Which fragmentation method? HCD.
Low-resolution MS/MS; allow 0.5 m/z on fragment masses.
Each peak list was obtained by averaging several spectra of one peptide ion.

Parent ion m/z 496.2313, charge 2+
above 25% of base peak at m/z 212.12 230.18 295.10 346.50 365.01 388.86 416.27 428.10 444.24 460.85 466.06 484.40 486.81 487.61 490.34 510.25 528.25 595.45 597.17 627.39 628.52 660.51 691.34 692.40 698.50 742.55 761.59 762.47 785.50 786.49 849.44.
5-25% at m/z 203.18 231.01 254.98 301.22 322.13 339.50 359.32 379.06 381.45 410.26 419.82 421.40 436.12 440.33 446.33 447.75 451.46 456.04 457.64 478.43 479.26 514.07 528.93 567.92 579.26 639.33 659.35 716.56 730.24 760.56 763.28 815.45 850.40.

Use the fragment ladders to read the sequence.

The 2+ precursor ion, m/z 496.2313, has neutral mass 990.448 Da.

From the C-terminus, the y series, with water plus one proton (19.018) as its origin:
y(n) 365.01: +345.99 = a gap, not read here
y(n) 528.25: +163.24 = Y
y(n) 691.34: +163.09 = Y
y(n) 762.47: +71.13 = A
y(n) 849.44: +86.97 = S
Mass difference, last y ion to MH+: 142.02 = maybe A + A

From the N-terminus, the b series, with one proton (1.007) as its origin:
b(n) 230.18: +229.17 = possibly D + N, or K/Q + T (order not shown)
b(n) 301.22: +71.04 = A
b(n) 627.39: +326.17 = maybe Y + Y
Remainder from the last b ion to MH+ minus water: 346.05 = a gap, not read here

These steps get as far as [142.02]SAYY[345.99], leaving the gaps open.

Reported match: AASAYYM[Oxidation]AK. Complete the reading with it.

142.02 = AA (calculated 142.074)
345.99 = M[Oxidation]AK (calculated 346.167)
Calculated mass 990.448 Da; observed 990.448 Da.

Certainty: almost certain, 99%
Ions assigned:
528.25: y(4)
691.34: y(5)
849.44: y(7)
487.61: prec-H2O 2+
627.39: b(6)
212.12: b(3)-H2O
762.47: y(6)
230.18: b(3)
365.01: y(3)
460.85: y(8) 2+
692.40: y(5) M+1
628.52: b(6) M+1
346.50: y(5) 2+
301.22: b(4)
850.40: y(7) M+1
446.33: b(5)-H2O
763.28: y(6) M+1